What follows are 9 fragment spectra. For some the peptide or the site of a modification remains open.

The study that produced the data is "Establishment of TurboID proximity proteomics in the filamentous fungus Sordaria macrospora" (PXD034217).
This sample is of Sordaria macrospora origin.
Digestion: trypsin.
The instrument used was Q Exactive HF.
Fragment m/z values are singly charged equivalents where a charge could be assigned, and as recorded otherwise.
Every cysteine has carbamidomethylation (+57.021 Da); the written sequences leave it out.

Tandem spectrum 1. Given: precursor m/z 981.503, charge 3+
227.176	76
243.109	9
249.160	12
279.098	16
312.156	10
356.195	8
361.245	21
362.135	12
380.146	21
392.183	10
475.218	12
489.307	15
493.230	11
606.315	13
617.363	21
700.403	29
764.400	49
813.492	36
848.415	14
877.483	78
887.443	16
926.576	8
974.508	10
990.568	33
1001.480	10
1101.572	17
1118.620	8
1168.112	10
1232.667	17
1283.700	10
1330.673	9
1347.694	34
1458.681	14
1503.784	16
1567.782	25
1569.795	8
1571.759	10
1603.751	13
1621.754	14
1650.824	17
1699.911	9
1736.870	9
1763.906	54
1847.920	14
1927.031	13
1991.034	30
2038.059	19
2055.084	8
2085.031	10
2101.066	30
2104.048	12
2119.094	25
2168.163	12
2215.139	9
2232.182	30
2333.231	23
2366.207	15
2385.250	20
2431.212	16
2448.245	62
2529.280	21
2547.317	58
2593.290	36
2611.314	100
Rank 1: no peptide assigned

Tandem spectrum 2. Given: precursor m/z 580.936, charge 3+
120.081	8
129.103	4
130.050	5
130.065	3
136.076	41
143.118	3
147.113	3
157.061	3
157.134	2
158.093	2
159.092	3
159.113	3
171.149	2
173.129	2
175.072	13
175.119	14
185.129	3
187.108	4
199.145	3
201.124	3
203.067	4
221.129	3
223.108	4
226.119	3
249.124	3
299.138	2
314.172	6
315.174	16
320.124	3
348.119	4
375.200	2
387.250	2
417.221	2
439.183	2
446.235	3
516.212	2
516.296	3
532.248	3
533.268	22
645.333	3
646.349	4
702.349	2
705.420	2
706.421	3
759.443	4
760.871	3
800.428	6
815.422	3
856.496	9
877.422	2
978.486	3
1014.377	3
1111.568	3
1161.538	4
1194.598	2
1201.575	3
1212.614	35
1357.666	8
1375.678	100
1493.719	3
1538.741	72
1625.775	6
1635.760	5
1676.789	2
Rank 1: none found

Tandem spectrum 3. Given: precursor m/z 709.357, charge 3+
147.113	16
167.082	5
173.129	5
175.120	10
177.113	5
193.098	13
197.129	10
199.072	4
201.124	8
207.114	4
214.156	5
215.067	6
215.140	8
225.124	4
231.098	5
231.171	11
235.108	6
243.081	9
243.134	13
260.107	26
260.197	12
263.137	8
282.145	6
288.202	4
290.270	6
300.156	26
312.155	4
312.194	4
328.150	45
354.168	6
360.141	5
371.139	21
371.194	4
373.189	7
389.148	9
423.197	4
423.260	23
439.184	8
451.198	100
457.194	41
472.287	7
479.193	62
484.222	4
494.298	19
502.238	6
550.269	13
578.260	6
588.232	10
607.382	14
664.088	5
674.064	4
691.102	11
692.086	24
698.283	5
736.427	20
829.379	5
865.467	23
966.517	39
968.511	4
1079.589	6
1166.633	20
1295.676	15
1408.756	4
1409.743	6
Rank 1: unidentified

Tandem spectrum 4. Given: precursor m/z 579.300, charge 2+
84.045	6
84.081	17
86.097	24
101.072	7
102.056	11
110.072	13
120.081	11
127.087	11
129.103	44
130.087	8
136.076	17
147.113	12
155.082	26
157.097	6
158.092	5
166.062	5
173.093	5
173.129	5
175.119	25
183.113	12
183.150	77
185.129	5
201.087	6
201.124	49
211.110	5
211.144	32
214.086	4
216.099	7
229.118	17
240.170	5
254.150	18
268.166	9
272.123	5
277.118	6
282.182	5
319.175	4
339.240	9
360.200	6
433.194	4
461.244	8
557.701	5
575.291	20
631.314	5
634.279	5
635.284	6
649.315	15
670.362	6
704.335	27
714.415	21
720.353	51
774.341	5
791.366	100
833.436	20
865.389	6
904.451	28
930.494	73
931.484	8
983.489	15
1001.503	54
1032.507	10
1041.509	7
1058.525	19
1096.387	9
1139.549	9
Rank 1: RPISEEEAAR
Confidence: likely
Peak annotations:
| m/z | ion |
|---|---|
| 84.05 | Imm-E-18 |
| 86.10 | Imm-L/I |
| 102.06 | Imm-E |
| 158.09 | y1-17 |
| 175.12 | y1 |
| 575.29 | y5 |
| 704.34 | y6 |
| 774.34 | y7-17 |
| 791.37 | y7 |
| 904.45 | y8 |
| 983.49 | b9 |
| 1001.50 | y9 |

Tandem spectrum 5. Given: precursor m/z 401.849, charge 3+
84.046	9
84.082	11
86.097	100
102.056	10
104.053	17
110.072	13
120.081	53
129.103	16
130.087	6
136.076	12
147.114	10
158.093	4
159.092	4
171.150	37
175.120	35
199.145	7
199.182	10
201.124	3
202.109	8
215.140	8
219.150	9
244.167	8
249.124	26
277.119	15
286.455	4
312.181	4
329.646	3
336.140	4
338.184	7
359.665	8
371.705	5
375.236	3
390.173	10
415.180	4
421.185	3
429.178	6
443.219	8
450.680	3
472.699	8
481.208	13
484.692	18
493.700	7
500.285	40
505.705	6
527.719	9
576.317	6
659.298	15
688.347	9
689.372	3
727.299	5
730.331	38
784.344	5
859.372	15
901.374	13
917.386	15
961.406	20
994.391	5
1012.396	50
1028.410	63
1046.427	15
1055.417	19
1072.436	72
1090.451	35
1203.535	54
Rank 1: unidentified

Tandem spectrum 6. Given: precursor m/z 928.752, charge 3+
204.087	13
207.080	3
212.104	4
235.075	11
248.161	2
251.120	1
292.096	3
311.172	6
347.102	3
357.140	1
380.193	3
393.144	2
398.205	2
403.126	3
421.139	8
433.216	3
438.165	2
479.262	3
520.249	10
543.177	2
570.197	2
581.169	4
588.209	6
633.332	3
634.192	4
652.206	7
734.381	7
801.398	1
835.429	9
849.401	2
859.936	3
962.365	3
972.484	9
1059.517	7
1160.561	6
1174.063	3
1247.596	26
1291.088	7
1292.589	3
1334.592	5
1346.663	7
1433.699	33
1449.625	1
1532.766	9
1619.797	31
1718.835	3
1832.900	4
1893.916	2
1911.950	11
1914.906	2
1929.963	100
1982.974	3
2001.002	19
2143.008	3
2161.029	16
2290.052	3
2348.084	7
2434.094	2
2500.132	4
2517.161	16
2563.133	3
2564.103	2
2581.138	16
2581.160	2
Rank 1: none found

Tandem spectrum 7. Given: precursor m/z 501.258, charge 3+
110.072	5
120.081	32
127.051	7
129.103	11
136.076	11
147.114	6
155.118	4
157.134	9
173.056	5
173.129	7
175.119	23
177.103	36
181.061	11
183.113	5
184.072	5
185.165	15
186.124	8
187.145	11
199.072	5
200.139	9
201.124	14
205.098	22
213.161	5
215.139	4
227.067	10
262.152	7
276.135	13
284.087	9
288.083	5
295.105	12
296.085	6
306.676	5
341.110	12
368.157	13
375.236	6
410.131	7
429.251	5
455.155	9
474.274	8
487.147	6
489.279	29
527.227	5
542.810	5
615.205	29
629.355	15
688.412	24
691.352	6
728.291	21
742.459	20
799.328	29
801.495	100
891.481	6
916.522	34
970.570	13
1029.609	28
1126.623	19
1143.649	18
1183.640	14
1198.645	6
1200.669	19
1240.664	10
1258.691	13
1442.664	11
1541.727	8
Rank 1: unknown

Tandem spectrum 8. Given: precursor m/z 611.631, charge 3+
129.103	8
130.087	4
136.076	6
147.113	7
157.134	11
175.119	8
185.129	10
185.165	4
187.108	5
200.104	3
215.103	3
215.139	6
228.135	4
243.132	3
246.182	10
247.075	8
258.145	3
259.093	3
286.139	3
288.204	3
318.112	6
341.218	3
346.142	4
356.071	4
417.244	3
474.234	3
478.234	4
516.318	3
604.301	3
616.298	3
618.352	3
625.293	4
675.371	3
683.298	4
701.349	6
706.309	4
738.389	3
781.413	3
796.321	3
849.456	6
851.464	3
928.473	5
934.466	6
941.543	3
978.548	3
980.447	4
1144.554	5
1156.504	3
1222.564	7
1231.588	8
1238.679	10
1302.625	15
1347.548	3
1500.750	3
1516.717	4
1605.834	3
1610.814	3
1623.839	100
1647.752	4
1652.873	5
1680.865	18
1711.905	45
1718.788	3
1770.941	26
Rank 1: IAMDVASSEFYKEDVK as its M+1 isotope
Confidence: very likely
Matched intensity: 27%
Stretches of unproven order: S8-E9, K12-D14
Peak annotations:
| m/z | ion |
|---|---|
| 129.10 | y1-18 |
| 130.09 | y1-17 |
| 136.08 | Imm-Y |
| 147.11 | y1 |
| 157.13 | a2 |
| 185.13 | b2 |
| 246.18 | y2 |
| 258.15 | internal VAS |
| 286.14 | internal DVA |
| 318.11 | internal AMD |
| 346.14 | internal MDV |
| 616.30 | y10(2+) |
| 618.35 | y5 |
| 701.35 | y12(2+) |
| 781.41 | y6 |
| 928.47 | y7 |
| 1144.55 | y9 |
| 1231.59 | y10 |
| 1302.63 | y11 |
| 1516.72 | y13 |
| 1647.75 | y14 |
| 1718.79 | y15 |

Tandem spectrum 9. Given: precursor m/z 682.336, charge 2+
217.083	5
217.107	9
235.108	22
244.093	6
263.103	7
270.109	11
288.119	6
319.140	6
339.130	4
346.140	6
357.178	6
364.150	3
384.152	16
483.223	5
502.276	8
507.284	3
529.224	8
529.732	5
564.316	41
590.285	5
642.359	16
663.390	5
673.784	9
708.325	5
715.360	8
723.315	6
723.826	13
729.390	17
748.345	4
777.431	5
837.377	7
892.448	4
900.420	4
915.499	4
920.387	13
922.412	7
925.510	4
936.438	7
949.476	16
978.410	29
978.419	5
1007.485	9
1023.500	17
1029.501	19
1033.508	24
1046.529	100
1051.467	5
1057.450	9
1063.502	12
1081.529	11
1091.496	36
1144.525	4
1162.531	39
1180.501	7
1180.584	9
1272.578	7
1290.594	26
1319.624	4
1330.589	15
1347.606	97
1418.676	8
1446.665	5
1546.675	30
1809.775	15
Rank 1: NEIAVEFANDGGK
Confidence: toss-up
Peak annotations:
| m/z | ion |
|---|---|
| 244.09 | b2 |
| 357.18 | b3 |
| 708.33 | y7 |
| 837.38 | y8 |
| 936.44 | y9 |
| 1007.49 | y10 |